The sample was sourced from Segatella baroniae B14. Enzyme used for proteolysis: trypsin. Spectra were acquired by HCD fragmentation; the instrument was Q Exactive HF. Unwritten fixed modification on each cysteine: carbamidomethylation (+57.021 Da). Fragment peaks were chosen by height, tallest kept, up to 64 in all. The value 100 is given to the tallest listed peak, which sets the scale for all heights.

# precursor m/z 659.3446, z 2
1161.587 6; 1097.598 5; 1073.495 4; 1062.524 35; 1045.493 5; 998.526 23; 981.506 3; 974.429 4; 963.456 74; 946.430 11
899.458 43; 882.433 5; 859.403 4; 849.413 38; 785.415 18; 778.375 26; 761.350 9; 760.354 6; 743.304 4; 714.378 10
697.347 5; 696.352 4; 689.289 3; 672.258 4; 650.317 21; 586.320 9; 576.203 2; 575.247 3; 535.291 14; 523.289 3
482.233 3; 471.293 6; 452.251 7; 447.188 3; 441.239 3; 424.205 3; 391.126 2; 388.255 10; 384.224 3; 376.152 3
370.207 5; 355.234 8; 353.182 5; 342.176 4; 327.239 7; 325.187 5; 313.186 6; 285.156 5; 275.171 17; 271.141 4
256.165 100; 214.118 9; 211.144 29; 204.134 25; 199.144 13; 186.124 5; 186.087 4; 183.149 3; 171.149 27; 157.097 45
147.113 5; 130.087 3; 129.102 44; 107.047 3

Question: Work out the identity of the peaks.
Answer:
129.102: a(2)
130.087: y(1)-NH3
147.113: y(1)
157.097: b(2)
171.149: internal-VV-CO
186.087: internal-NA
186.124: y(2)-H2O
199.144: internal-VV
204.134: y(2)
214.118: internal-VN
256.165: b(3)
275.171: y(3)
285.156: internal-VNA
313.186: internal-VVN
327.239: a(4)
355.234: b(4)
376.152: internal-DM(+15.99)L
384.224: internal-VVNA
388.255: y(4)
391.126: internal-QDM(+15.99)
447.188: internal-DM(+15.99)LA
452.251: b(5)-NH3
471.293: y(5)-CH4SO
482.233: y(9)++
523.289: b(6)-NH3
535.291: y(5)
586.320: y(6)-CH4SO
650.317: y(6)
714.378: y(7)-CH4SO
761.350: y(7)-NH3
778.375: y(7)
785.415: y(8)-CH4SO
849.413: y(8)
899.458: y(9)-CH4SO
946.430: y(9)-NH3
963.456: y(9)
998.526: y(10)-CH4SO
1045.493: y(10)-NH3
1062.524: y(10)
1097.598: y(11)-CH4SO
1161.587: y(11)

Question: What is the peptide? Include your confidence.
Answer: GVVVNAQDM(+15.99)LAGK (0.99)

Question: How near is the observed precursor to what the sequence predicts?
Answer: Against the calculated m/z of 659.3452, the error is -0.9 ppm.

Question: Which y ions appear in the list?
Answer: y1, y2, y3, y4, y5, y6, y7, y8, y9, y10 and y11.

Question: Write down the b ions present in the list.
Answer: b2, b3 and b4.